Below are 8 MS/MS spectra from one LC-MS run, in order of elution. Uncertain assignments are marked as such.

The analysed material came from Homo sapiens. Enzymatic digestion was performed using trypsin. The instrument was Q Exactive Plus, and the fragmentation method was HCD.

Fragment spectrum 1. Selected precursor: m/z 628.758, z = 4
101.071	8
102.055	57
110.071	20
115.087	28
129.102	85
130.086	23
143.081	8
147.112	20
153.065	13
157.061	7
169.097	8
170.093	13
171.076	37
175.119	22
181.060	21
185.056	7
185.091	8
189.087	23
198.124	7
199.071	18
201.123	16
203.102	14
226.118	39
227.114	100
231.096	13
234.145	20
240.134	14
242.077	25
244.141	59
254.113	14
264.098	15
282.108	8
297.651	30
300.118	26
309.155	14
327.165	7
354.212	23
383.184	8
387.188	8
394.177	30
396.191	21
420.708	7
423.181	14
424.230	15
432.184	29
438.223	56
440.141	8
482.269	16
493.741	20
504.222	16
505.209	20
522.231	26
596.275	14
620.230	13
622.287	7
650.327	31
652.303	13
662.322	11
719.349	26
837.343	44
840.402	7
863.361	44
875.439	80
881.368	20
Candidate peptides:
- SRPTSEGS(ph)DIES(ph)TEPQKQC(cam)SK with an M+1 precursor (prob. 30%)
- SRPT(ph)SEGSDIES(ph)TEPQKQC(cam)SK with an M+1 precursor (prob. 20%)
- SRPTS(ph)EGSDIES(ph)TEPQKQC(cam)SK with an M+1 precursor (prob. 20%)
- SRPTSEGS(ph)DIEST(ph)EPQKQC(cam)SK with an M+1 precursor (prob. 5%)
These differ only in where the modification sits.
Observed mass: 2511.003 Da (M+1 peak)
Matched peaks under the best match: 101.071 imm Q | 102.055 imm E | 129.102 y1-H2O | 130.086 y1-NH3 | 147.112 y1 | 227.114 b2-NH3 | 234.145 y2 | 244.141 b2 | 354.212 int PQK | 394.177 y3 | 424.230 b4-H2O | 438.223 y7++ | 482.269 int PQKQ | 493.741 y8-H2O++ | 504.222 y4-H2O | 505.209 y4-NH3 | 522.231 y4 | 650.327 y5 | 652.303 y11-H3PO4++ | 875.439 y7

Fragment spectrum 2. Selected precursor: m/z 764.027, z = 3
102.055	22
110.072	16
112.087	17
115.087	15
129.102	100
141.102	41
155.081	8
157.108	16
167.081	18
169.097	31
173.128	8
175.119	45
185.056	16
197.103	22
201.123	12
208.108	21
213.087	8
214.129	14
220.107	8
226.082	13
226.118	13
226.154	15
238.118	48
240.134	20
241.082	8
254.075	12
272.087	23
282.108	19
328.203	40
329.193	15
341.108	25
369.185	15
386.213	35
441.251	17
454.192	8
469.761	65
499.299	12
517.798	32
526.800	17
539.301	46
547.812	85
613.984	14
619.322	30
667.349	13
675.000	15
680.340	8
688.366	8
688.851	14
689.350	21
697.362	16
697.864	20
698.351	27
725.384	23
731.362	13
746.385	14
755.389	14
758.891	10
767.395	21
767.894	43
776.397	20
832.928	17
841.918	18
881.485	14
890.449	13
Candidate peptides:
- APSDSSLGT(ph)PSDGRPELRGPGR with an M+1 precursor (prob. 30%)
- APS(ph)DSSLGTPSDGRPELRGPGR with an M+1 precursor (prob. 20%)
- APSDSSLGTPS(ph)DGRPELRGPGR with an M+1 precursor (prob. 15%)
- APSDSS(ph)LGTPSDGRPELRGPGR with an M+1 precursor (prob. 10%)
These differ only in where the modification sits.
Observed mass: 2289.059 Da (M+1 peak)
Matched peaks under the best match: 102.055 imm E | 112.087 imm R-NH3 | 141.102 a2 | 157.108 y1-H2O | 169.097 b2 | 175.119 y1 | 214.129 y2-H2O | 238.118 b3-H2O | 328.203 y6++ | 329.193 y3 | 369.185 y4-NH3 | 386.213 y4 | 441.251 y8++ | 539.301 y10-NH3++ | 547.812 y10++ | 688.366 y13-H2O++ | 688.851 y13-NH3++ | 689.350 y13-NH3++ M+1 | 697.362 y13++ | 697.864 y13++ M+1 | 767.395 y15-H3PO4++ | 767.894 y15-H3PO4++ M+1

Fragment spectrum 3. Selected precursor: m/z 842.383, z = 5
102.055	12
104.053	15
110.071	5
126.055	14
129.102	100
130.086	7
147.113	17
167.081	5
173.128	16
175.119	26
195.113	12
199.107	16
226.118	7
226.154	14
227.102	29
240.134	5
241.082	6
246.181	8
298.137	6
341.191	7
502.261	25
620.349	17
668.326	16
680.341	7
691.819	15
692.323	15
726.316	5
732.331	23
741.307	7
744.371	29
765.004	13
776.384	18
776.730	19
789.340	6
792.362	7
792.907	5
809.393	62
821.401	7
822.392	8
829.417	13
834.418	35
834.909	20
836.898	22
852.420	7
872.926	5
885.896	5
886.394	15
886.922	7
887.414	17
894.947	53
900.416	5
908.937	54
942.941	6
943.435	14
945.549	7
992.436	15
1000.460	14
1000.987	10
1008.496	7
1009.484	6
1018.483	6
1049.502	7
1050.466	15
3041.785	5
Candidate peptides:
- SPRPQQDPARPQEPTMPPPETPSEGRQPS(ph)PSPS(ph)PTER with an M+2 precursor (prob. 65%)
- SPRPQQDPARPQEPTMPPPETPS(ph)EGRQPSPSPS(ph)PTER with an M+2 precursor (prob. 5%)
- SPRPQQDPARPQEPTMPPPETPSEGRQPS(ph)PS(ph)PSPTER with an M+2 precursor (prob. 5%)
These differ only in where the modification sits.
Observed mass: 4206.879 Da (M+2 peak)
Matched peaks under the best match: 102.055 imm E | 104.053 imm M | 167.081 b2-H2O | 175.119 y1 | 341.191 b3 | 502.261 y4 | 668.326 y6-H3PO4 | 741.307 y12-NH3++ | 744.371 b13++ | 765.004 y20+++ | 792.362 b7-NH3 | 792.907 b14++ | 809.393 b7 | 822.392 p-H3PO4^5 | 834.418 b15-H2O++ | 834.909 b15-NH3++ | 852.420 y8-H3PO4 | 885.896 y16-H3PO4++ | 886.394 y16-H3PO4++ M+1 | 900.416 b16-NH3++ | 908.937 b16++

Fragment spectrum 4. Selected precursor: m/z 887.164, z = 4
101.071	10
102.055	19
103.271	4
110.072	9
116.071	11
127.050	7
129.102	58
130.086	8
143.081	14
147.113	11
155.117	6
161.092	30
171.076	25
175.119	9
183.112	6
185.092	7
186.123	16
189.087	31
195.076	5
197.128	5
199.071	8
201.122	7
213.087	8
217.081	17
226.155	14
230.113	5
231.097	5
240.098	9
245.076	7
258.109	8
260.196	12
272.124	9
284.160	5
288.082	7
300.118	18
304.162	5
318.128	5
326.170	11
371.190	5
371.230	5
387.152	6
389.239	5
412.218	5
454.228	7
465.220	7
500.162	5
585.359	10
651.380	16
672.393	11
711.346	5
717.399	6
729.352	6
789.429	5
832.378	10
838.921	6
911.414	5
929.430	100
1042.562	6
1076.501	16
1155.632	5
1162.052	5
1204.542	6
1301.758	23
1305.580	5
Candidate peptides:
- TSETDDGVVGKS(ph)SDGEDEQQVPKGPIHSPVELK with an M+1 precursor (prob. 40%)
- TSETDDGVVGKSS(ph)DGEDEQQVPKGPIHSPVELK with an M+1 precursor (prob. 40%)
- TSET(ph)DDGVVGKSSDGEDEQQVPKGPIHSPVELK with an M+1 precursor (prob. 5%)
These differ only in where the modification sits.
Observed mass: 3544.627 Da (M+1 peak)
Matched peaks under the best match: 101.071 imm Q | 102.055 imm E | 110.072 imm H | 129.102 y1-H2O | 130.086 y1-NH3 | 147.113 y1 | 161.092 a2 | 171.076 b2-H2O | 189.087 b2 | 260.196 y2 | 272.124 int DGV | 284.160 int SPV | 288.082 int DDG | 300.118 b3-H2O | 318.128 b3 | 326.170 int PVE | 371.190 int DGVV | 371.230 y3-H2O | 387.152 int DDGV | 389.239 y3 | 585.359 y5 | 651.380 y12++ | 672.393 y6 | 1076.501 y30+++ | 1301.758 y12

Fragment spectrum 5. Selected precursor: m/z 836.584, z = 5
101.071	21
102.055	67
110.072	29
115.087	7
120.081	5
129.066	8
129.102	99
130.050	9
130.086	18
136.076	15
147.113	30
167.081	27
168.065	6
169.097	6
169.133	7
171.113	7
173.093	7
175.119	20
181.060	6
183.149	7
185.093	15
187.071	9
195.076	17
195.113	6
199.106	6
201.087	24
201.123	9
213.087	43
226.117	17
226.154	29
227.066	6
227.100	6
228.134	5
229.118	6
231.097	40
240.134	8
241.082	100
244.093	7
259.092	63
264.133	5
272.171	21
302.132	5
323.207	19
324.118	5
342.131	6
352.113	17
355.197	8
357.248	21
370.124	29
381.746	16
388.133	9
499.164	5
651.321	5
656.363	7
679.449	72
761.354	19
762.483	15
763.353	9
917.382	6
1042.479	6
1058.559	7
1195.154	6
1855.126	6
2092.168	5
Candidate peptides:
- EEEEEETPKESLTEAEVATEKEGEDGDQPTT(ph)PPKPLK with an M+2 precursor (prob. 60%)
Observed mass: 4177.884 Da (M+2 peak)
Matched peaks: 101.071 imm Q | 102.055 a1 | 129.102 y1-H2O | 130.086 y1-NH3 | 147.113 y1 | 171.113 int VA | 173.093 int AT | 187.071 int EG | 195.113 int PP | 199.106 int TP | 201.087 int EA | 201.123 int SL | 226.117 int QP | 226.154 int PK | 229.118 int EV | 231.097 a2 | 241.082 b2-H2O | 244.093 int DQ | 259.092 b2 | 302.132 int TEA | 323.207 int PPK | 355.197 int PKE | 357.248 y3 | 370.124 b3-H2O | 381.746 y7-H3PO4++ | 388.133 b3 | 499.164 b4-H2O | 651.321 y11++ | 656.363 int PKESLT | 679.449 y6 | 762.483 y7-H3PO4 | 1058.559 y9

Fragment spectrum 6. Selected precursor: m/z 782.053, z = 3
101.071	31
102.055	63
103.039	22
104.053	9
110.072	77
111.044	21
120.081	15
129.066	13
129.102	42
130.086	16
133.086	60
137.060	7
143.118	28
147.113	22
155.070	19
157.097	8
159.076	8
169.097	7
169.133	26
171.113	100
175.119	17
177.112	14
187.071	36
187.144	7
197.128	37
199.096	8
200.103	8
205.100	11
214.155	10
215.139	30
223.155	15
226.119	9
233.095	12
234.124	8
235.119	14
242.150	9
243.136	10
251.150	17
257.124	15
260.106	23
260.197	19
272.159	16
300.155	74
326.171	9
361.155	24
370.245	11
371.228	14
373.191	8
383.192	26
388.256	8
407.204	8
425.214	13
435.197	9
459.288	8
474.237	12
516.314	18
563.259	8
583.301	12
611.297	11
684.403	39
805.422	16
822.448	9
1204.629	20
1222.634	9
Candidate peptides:
- LGELTMQLHPVADSS(ph)PAGAQIK with an M+1 precursor (prob. 55%)
- LGELTMQLHPVADS(ph)SPAGAQIK with an M+1 precursor (prob. 35%)
These differ only in where the modification sits.
Observed mass: 2343.137 Da (M+1 peak)
Matched peaks under the best match: 101.071 imm Q | 102.055 imm E | 104.053 imm M | 110.072 imm H | 129.102 y1-H2O | 130.086 y1-NH3 | 143.118 a2 | 147.113 y1 | 171.113 b2 | 200.103 int AGA | 226.119 int PAG | 257.124 int GAQ | 260.197 y2 | 272.159 a3 | 300.155 b3 | 361.155 int TMQ | 370.245 y3-H2O | 371.228 y3-NH3 | 373.191 int MQL | 383.192 int PVAD | 388.256 y3 | 425.214 int PAGAQ | 459.288 y4 | 474.237 int LTMQ | 516.314 y5 | 684.403 y7 | 1222.634 y13-H3PO4

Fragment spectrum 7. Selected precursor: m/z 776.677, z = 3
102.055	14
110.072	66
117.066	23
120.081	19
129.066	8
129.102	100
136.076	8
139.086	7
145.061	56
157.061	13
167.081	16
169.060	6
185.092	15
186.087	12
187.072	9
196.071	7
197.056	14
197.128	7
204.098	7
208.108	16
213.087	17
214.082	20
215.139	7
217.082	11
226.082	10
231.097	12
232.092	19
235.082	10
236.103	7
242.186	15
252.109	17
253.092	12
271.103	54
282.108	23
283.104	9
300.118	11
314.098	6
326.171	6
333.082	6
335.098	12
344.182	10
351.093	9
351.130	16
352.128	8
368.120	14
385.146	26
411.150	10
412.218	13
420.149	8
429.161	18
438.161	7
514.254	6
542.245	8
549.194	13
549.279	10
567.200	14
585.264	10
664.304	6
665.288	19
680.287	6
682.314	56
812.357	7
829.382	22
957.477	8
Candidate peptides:
- SGSSS(ph)PDSEITELKFPSINHD with an M+1 precursor (prob. 40%)
- SGSSSPDSEIT(ph)ELKFPSINHD with an M+1 precursor (prob. 30%)
- SGSSSPDS(ph)EITELKFPSINHD with an M+1 precursor (prob. 10%)
- SGSS(ph)SPDSEITELKFPSINHD with an M+1 precursor (prob. 5%)
These differ only in where the modification sits.
Observed mass: 2327.009 Da (M+1 peak)
Matched peaks under the best match: 102.055 imm E | 110.072 imm H | 117.066 a2 | 120.081 imm F | 145.061 b2 | 167.081 int PS-H2O | 185.092 int PS | 197.128 int IT-H2O | 204.098 a3 | 213.087 int PD | 214.082 b3-H2O | 215.139 int IT | 217.082 int SE | 231.097 int TE | 232.092 b3 | 242.186 int LK | 252.109 int NH | 253.092 y2-H2O | 271.103 y2 | 282.108 int PDS-H2O | 300.118 int PDS | 326.171 int EIT-H2O | 344.182 int EIT | 368.120 y3-NH3 | 385.146 y3 | 412.218 int PSIN | 429.161 int PDSE | 542.245 int PDSEI | 549.279 int PSINH | 585.264 y5 | 664.304 y6-H2O | 665.288 y6-NH3 | 682.314 y6 | 812.357 y7-NH3 | 829.382 y7 | 957.477 y8

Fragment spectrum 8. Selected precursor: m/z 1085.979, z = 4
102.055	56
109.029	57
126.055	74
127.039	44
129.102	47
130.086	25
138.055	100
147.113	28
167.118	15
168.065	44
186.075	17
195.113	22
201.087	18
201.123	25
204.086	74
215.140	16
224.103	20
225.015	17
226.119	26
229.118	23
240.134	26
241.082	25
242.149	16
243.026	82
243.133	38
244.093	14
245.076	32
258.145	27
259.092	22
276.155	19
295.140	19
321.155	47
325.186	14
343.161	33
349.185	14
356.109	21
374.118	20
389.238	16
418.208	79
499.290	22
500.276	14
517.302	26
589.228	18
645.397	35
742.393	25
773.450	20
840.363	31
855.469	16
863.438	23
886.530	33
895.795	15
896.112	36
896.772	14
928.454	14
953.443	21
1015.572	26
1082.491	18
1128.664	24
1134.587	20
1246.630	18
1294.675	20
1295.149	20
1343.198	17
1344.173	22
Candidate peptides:
- VENMDIS(ph)DEEEGGAPPPGS(ph)PQVLEEDEAELELQKQLEK with an M+2 precursor (prob. 90%)
Chemical formula: C176H282N44O77P2S | Intensity explained: 40% | Observed mass: 4339.887 Da (M+2 peak) | Order taken from the database: V1-E2, M4-D5, I6-A14, P16-S19, P20-E29
Matched peaks: 102.055 imm E | 129.102 y1-H2O | 130.086 y1-NH3 | 147.113 y1 | 201.123 a2 | 226.119 int GAP | 229.118 b2 | 244.093 int EGG | 258.145 y2-H2O | 276.155 y2 | 325.186 int PQV | 343.161 b3 | 349.185 int PPPG | 356.109 int DEE-H2O | 374.118 int DEE | 389.238 y3 | 499.290 y4-H2O | 500.276 y4-NH3 | 517.302 y4 | 589.228 b5 | 645.397 y5 | 773.450 y6 | 886.530 y7 | 896.112 y23+++ | 928.454 y24+++ | 1015.572 y8 | 1128.664 y9 | 1134.587 y19++ | 1294.675 y23-H3PO4++ | 1343.198 y24-H3PO4++